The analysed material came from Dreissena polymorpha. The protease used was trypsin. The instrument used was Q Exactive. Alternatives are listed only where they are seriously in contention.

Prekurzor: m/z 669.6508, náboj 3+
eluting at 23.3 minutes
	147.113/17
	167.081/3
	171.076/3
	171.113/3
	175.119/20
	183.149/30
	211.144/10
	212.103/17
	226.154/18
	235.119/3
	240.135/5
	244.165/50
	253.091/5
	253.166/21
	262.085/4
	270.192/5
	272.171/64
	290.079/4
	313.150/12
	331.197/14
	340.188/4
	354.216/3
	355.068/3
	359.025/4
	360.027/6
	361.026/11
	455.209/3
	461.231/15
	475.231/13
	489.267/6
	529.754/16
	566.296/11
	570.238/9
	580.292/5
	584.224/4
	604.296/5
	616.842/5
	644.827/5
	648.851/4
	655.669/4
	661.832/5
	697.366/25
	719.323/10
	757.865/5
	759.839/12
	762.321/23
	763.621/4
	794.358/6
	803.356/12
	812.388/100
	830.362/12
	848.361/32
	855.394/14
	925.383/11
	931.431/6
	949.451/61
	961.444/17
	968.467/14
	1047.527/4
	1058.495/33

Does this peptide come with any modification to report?
No, nothing to report.

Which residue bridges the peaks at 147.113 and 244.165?
Taking the difference yields 97.052, in agreement with proline (P), residue mass 97.053.

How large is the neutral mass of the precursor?
2005.931 Da, i.e. (m/z − 1.00728) × 3.

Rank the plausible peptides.
IRPNTDDHPIEDDSASPK (0.99)

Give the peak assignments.
ion	m/z
y_1	147.113
y_2	244.165
y_3	331.197
y_5	489.267
y_6	604.296
y_7	719.323
y_8	848.361
y_9	961.444
y_10	1058.495
y_10++	529.754
b_2	270.192
b_6	697.366
b_7	812.388
b_8	949.451
b_8++	475.231
b_10++	580.292
b_11++	644.827
b_13++	759.839
b_14++	803.356
y_2-H2O	226.154
y_8-H2O	830.362
b_2-NH3	253.166
b_3-H2O++	175.119
b_8-H2O	931.431
b_14-H2O++	794.358
int(PI-CO)	183.149
int(PI)	211.144
int(PN)	212.103
int(HP)	235.119
int(DH)	253.091
int(PNT)	313.150
int(PIE)	340.188
int(PIEDD)	570.238